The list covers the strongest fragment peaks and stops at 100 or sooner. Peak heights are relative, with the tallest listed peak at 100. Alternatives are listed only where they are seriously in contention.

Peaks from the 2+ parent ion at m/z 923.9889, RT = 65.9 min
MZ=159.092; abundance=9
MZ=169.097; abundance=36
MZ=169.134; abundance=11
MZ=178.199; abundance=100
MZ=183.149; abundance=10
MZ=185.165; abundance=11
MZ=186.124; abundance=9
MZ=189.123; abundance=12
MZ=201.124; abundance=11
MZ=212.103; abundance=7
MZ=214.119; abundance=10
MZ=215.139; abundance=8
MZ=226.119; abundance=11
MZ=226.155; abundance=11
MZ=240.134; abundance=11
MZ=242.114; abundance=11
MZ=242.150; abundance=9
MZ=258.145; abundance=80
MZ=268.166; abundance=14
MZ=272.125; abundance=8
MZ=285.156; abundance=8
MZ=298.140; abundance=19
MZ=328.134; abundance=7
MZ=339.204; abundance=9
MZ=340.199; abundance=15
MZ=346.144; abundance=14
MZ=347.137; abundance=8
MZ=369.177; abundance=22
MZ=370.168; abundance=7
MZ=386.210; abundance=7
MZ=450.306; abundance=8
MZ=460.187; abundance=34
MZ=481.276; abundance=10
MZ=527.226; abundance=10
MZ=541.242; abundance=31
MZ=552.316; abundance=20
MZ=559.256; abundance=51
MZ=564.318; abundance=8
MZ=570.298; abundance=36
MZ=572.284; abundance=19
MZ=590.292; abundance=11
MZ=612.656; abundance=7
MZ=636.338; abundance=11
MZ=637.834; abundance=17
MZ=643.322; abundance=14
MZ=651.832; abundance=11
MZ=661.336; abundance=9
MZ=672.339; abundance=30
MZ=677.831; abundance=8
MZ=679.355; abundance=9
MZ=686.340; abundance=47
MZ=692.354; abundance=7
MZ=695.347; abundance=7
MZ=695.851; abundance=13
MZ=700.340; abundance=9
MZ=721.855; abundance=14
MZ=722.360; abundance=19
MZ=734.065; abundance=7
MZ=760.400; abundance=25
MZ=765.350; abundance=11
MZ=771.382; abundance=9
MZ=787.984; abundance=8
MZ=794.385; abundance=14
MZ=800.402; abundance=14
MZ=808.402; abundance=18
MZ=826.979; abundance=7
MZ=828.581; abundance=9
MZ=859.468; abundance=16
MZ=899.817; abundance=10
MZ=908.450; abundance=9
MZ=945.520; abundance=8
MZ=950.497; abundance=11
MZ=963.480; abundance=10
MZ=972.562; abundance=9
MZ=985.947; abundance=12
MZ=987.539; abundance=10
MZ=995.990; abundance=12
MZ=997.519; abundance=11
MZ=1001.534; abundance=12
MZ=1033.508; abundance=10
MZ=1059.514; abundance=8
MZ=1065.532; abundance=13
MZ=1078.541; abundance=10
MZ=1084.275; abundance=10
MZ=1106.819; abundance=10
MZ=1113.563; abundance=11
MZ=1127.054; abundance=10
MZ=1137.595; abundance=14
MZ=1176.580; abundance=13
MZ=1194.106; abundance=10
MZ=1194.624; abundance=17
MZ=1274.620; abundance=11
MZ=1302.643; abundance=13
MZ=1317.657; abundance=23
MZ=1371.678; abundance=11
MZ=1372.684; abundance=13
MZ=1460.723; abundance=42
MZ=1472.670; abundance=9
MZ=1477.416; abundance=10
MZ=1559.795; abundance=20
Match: [Acetyl]-ATMNVIQPNKYSAVVLG, very high, 99%
Mods: acetylation on the N-terminus | Calculated mass: 1845.9659 Da | Error: -1.4 ppm | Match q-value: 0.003 | Protein match: Cytidyltransferase-like domain-containing protein (LOC112294990, A0A2K1J1E3) | Organism: Physcomitrium patens | Neutral mass: 1845.963 Da | Order not shown by the fragments: A1-M3, P8-K10, L16-G17
Identified fragments: 189.123 (y_2), 346.144 (b_3), 460.187 (b_4), 559.256 (b_5), 672.339 (b_6), 800.402 (b_7), 570.298 (b_10^2+), 1302.643 (b_11), 651.832 (b_11^2+), 695.347 (b_12^2+), 1460.723 (b_13), 1559.795 (b_14), 328.134 (b_3-H2O), 541.242 (b_5-H2O), 643.322 (b_11-NH3^2+), 1371.678 (b_12-H2O), 686.340 (b_12-H2O^2+), 721.855 (b_13-H2O^2+), 240.134 (internal SAV-H2O), 258.145 (internal SAV), 339.204 (internal IQP), 340.199 (internal PNK), 347.137 (internal TMN), 590.292 (internal PNKYS), 661.336 (internal PNKYSA), 722.360 (b_13-H2O^2+ M+1), 1372.684 (b_12-H2O M+1)

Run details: Taxonomy: Physcomitrium patens. Sample conditions: material: gametophore; extract: endogenous peptides. These peptides were analyzed without prior protease digestion. How were the spectra acquired? On Q Exactive HF, using HCD.